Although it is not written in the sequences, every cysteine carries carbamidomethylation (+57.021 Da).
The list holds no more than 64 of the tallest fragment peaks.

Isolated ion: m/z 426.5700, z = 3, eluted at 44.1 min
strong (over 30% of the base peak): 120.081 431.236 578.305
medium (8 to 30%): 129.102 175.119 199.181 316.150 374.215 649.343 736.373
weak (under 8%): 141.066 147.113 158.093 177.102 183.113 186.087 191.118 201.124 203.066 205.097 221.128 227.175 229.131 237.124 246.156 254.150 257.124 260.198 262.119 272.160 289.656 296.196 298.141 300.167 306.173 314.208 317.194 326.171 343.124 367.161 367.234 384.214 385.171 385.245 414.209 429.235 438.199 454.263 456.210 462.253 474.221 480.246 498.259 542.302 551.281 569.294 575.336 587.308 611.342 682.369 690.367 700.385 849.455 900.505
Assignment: LLSDLSAFGGAAR - probable
Modifications: none; Calculated mass: 1276.6776 Da; Bonds covered: 11 of 12; Observed mass: 1276.688 Da; Residues the ladder does not order: none
Annotated peaks: 431.236: y(5); 120.081: F immonium; 578.305: y(6); 374.215: y(4); 175.119: y(1); 199.181: a(2); 736.373: y(8); 649.343: y(7); 316.150: internal LSD; 254.150: internal LSA-H2O; 298.141: internal LSD-H2O; 429.235: b(4); 201.124: internal LS; 246.156: y(2); 317.194: y(3); 229.131: y(2)-NH3; 227.175: b(2); 414.209: y(5)-NH3; 158.093: y(1)-NH3; 186.087: internal GGA; 289.656: y(6)²⁺; 296.196: b(3)-H2O; 611.342: b(6)-H2O; 257.124: internal GGAA; 203.066: internal SD; 205.097: internal FG; 700.385: b(7); 272.160: internal LSA; 300.167: y(3)-NH3; 177.102: internal FG-CO; 849.455: y(9); 183.113: internal LS-H2O; 314.208: b(3); 262.119: internal FGG

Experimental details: Species of origin: Homo sapiens. Digestion enzyme: trypsin. The method of fragmentation was HCD.